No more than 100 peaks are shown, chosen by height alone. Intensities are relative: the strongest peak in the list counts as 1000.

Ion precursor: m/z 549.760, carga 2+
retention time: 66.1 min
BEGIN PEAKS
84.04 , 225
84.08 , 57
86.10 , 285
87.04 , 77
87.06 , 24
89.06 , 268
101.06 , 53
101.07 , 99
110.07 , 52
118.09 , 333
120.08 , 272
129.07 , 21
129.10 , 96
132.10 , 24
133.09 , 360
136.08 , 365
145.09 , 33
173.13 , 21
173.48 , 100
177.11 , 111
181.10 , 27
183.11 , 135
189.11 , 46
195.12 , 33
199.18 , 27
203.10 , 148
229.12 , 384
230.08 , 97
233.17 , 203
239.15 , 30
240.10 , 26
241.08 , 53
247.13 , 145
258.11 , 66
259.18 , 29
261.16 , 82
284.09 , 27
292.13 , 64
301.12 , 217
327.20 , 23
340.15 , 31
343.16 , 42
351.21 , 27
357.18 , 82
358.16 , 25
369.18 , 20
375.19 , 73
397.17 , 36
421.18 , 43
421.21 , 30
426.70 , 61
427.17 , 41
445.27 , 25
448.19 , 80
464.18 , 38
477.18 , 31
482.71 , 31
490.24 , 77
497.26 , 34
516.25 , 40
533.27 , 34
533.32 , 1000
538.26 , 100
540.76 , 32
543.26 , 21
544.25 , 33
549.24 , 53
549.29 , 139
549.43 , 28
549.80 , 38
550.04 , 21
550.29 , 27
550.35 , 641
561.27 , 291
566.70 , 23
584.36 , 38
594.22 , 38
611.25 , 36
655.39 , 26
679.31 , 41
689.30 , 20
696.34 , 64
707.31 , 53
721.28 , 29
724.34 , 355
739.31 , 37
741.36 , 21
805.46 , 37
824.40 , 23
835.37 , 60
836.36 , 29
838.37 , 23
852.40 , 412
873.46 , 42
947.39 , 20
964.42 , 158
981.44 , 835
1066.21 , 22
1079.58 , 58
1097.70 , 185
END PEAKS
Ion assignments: 118.09 [y1], 247.13 [y2], 375.19 [y3], 538.26 [y4], 838.37 [y7], 261.16 [b2], 490.24 [b4], 561.27 [b5], 724.34 [b6], 852.40 [b7], 981.44 [b8], 229.12 [y2-H2O], 357.18 [y3-H2O], 358.16 [y3-NH3], 543.26 [b5-H2O], 544.25 [b5-NH3], 707.31 [b6-NH3], 835.37 [b7-NH3], 964.42 [b8-NH3], 233.17 [a2], 533.27 [a5], 696.34 [a6], 824.40 [a7], 540.76 [p-H2O^2], 230.08 [ND internal], 240.10 [QE-H2O internal], 258.11 [QE internal], 292.13 [YQ internal], 301.12 [NDA internal], 343.16 [IND internal], 421.18 [YQE internal], 464.18 [NDAY internal], 84.04 [imm(E-H2O)], 86.10 [imm(L/I)], 87.06 [imm(N)], 101.07 [imm(Q)], 120.08 [imm(F)], 136.08 [imm(Y)]
Best candidate: FINDAYQEV [0.99]
Formula: C50H71N11O17 | Calculated mass: 1097.5029 Da | Species: Homo sapiens | Residues the ladder does not order: F1-I2, N3-D4

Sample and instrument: Species sampled: Homo sapiens. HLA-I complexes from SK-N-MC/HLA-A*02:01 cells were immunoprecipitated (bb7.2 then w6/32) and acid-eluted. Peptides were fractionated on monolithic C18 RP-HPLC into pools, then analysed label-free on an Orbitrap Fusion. The sample: run type: fraction series; strain: SK-N-MC expressing HLA-A*02:01; material: cells; health: Ewing sarcoma; treatment: untreated; extract: HLA class I peptides (bb7.2 immunoprecipitation); fraction: 7. No enzymatic digestion preceded the measurement of these peptides. Spectra were acquired on Orbitrap Fusion.